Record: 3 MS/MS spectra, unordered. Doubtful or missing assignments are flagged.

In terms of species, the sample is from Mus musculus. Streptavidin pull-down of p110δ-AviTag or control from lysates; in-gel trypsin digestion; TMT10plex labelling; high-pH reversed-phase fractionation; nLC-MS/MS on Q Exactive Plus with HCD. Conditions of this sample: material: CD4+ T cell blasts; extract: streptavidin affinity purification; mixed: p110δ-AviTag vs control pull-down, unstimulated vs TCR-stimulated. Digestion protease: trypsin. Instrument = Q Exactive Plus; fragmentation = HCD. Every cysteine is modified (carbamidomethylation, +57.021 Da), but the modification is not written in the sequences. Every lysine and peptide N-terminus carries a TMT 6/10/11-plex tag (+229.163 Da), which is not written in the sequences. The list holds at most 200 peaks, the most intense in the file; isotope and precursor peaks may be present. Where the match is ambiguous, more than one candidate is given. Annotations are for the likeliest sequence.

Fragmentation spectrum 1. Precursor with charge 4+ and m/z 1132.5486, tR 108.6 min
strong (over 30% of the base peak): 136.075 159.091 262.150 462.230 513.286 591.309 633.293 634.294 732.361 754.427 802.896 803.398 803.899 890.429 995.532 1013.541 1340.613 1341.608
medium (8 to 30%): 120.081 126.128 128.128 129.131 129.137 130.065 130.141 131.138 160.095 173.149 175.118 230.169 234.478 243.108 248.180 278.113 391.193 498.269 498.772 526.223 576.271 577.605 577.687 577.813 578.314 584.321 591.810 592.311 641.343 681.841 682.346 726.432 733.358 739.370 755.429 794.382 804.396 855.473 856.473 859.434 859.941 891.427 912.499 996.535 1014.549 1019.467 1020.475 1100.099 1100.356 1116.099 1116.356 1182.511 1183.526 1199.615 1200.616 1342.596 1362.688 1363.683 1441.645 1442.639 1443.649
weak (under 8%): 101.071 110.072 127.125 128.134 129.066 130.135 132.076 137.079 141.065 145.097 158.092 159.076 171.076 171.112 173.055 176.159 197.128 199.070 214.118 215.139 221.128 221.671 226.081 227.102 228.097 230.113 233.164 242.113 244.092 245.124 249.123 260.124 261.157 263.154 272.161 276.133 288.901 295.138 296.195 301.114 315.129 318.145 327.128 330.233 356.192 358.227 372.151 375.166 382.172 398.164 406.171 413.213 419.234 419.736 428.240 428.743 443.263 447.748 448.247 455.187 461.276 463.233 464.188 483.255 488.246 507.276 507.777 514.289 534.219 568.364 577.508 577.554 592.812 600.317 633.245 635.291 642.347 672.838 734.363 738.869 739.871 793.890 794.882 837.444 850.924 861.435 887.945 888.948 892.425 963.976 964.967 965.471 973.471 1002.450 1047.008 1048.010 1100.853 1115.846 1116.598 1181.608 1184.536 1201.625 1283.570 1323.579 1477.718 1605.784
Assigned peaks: nothing assigned
Proposed sequence: unassigned

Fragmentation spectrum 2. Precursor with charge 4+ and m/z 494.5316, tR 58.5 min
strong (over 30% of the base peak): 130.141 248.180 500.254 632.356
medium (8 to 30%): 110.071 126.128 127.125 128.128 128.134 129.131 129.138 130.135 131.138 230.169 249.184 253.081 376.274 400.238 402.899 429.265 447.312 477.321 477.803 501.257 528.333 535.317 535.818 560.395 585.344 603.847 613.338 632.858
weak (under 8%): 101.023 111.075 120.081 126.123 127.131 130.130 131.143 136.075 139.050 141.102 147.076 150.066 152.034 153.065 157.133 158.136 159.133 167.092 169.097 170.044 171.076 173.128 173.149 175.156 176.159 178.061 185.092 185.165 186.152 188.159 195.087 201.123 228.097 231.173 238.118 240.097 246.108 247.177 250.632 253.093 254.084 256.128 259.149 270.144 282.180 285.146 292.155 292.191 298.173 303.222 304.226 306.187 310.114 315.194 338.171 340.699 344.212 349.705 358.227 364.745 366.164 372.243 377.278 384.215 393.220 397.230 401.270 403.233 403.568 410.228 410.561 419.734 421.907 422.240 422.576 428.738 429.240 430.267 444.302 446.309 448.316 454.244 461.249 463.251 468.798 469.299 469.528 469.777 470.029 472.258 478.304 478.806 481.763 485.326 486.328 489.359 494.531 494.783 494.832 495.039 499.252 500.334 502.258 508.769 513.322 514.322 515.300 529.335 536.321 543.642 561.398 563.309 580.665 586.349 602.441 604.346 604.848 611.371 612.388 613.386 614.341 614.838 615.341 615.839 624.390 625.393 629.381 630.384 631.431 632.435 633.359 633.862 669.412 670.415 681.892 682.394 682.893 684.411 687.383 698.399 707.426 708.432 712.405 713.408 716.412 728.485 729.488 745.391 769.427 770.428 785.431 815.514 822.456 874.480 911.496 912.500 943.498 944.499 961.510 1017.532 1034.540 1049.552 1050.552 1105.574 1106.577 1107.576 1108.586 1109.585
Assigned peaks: nothing assigned
Proposed sequence: no peptide assigned

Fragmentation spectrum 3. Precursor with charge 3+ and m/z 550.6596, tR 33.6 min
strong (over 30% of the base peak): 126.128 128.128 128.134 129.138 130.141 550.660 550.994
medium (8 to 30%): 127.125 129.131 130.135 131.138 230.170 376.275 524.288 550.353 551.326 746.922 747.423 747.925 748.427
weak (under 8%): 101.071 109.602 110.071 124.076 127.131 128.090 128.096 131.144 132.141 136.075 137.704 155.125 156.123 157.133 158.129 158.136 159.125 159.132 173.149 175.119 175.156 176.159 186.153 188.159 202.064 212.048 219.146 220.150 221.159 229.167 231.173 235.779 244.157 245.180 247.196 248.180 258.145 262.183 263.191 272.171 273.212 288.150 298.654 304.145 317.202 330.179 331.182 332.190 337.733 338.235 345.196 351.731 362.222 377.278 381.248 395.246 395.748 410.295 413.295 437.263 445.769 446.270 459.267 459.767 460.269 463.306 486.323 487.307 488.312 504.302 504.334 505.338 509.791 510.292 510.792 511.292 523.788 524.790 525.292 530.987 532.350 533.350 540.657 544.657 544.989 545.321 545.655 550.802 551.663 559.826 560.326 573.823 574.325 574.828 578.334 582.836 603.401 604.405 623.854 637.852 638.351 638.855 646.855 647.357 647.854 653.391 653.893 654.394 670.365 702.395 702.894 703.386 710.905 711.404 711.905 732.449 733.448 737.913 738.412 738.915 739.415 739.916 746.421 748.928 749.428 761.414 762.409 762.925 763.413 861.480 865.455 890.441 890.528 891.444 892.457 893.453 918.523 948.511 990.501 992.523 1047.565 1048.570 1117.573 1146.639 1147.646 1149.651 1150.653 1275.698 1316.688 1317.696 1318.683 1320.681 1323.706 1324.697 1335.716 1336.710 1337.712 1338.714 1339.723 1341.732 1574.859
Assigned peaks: nothing assigned
Proposed sequence: unidentified